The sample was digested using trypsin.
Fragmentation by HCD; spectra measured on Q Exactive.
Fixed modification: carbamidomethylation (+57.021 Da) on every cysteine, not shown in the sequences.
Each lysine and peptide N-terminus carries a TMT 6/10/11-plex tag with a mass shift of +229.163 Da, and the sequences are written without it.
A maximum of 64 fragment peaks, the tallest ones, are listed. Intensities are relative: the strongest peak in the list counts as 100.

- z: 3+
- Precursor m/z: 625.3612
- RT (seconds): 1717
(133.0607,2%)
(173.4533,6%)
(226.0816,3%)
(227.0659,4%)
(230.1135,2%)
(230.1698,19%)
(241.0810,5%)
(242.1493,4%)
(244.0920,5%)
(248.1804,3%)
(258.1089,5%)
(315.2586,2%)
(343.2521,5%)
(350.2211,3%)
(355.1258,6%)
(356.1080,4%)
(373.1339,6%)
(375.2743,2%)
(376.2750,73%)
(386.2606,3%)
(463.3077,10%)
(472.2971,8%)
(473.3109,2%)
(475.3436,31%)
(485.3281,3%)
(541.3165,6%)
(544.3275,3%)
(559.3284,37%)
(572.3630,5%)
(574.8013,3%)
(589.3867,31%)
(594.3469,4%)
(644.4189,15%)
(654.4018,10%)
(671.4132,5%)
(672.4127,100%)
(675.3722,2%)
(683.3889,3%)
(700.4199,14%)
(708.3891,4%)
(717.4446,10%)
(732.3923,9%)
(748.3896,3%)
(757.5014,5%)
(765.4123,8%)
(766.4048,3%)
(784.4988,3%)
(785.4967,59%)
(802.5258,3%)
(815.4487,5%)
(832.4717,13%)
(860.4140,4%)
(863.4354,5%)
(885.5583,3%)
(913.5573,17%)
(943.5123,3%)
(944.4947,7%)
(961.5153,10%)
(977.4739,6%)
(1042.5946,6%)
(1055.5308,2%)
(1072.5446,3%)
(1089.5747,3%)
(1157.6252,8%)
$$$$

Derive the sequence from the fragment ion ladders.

The uncharged mass of the precursor at m/z 625.3612 (3+) is 1873.062 Da.

From the C-terminus, the y series, with water plus one proton (19.018) as its origin:
y1 376.2750: +357.2572 = K(+229.16)
y2 475.3436: +99.0686 = V
y3 589.3867: +114.0431 = N
y4 717.4446: +128.0579 = Q
y5 832.4717: +115.0271 = D
y6 961.5153: +129.0436 = E
y7 1089.5747: +128.0594 = Q
Subtracting the last y ion from MH+: 784.49 = an unread stretch

From a start of one proton (1.007), the b ions read from the N-terminal end:
b1 343.2521: +342.2448 = L/I with the terminal +229.16
b2 472.2971: +129.0450 = E
b3 559.3284: +87.0313 = S
b4 672.4127: +113.0843 = L/I
b5 785.4967: +113.0840 = L/I
b6 913.5573: +128.0606 = Q
b7 1042.5946: +129.0373 = E
b8 1157.6252: +115.0306 = D

For the matched peptide, IESLIQEDQNVK, the calculated mass is 1873.056 Da. The ladders do not distinguish L from I.

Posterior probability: 0.99
Annotated peaks: 376.2750 = y1, 475.3436 = y2, 589.3867 = y3, 717.4446 = y4, 832.4717 = y5, 961.5153 = y6, 1089.5747 = y7, 766.4048 = y11 2+, 343.2521 = b1, 472.2971 = b2, 559.3284 = b3, 672.4127 = b4, 785.4967 = b5, 913.5573 = b6, 1042.5946 = b7, 1157.6252 = b8, 572.3630 = y3-NH3, 700.4199 = y4-NH3, 815.4487 = y5-NH3, 943.5123 = y6-H2O, 944.4947 = y6-NH3, 1072.5446 = y7-NH3, 541.3165 = b3-H2O, 654.4018 = b4-H2O, 315.2586 = a1, 644.4189 = a4, 757.5014 = a5, 885.5583 = a6, 230.1135 = QE-CO internal, 242.1493 = IQ internal, 244.0920 = DQ internal, 258.1089 = QE internal, 355.1258 = QED-H2O internal, 373.1339 = QED internal, 230.1698 = intact tag